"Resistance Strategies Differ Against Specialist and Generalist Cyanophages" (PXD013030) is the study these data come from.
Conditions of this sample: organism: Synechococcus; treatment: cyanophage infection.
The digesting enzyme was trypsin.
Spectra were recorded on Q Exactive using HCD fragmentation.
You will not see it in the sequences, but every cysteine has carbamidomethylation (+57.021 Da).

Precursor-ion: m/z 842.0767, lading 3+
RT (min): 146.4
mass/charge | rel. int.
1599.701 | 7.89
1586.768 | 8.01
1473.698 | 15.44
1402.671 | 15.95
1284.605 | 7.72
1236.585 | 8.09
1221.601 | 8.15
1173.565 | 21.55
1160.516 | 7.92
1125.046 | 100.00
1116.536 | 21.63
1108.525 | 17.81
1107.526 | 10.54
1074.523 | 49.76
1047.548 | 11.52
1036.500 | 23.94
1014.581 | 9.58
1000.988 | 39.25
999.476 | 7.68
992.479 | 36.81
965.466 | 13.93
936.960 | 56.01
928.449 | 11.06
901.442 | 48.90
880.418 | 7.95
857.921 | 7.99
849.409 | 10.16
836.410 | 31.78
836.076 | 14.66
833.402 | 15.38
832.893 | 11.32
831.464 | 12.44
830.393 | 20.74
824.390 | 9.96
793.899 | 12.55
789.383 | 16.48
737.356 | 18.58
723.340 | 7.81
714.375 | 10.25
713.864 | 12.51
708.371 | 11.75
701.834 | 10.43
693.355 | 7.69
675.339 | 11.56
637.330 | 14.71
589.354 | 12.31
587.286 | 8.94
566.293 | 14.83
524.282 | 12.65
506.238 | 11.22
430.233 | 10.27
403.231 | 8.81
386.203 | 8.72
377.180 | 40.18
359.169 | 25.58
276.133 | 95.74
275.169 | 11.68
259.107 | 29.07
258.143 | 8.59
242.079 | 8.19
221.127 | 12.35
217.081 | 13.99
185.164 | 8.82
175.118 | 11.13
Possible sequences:
- FQTFQASQLATQHAEQAAYQQK (confidence 0.99)
Modifications: none | Theoretical neutral mass: 2523.2142 Da | Error: -2.4 ppm | Share of listed intensity explained: 73% | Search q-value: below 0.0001 | Order not fixed by the main ion series: F1-Q2, T11-Q12, Q21-K22
Ions assigned: y2-NH3 at 258.143, b2-NH3 at 259.107, y2 at 275.169, b2 at 276.133, b3-H2O at 359.169, b3 at 377.180, y3-NH3 at 386.203, y3 at 403.231, b4-H2O at 506.238, y4 at 566.293, y10++ at 587.286, y5 at 637.330, y12++ at 701.834, y6 at 708.371, b6 at 723.340, y13++ at 737.356, y14++ at 793.899, parent-H2O+++ at 836.076, y7 at 836.410, y15-NH3++ at 849.409, y15++ at 857.921, y16++ at 901.442, y17-NH3++ at 928.449, y17++ at 936.960, y8 at 965.466, y18-NH3++ at 992.479, y18++ at 1000.988, y9 at 1036.500, y19++ at 1074.523, b20-H2O++ at 1116.536, y20++ at 1125.046, y10 at 1173.565, y11-NH3 at 1284.605, y12 at 1402.671, y13 at 1473.698, y14 at 1586.768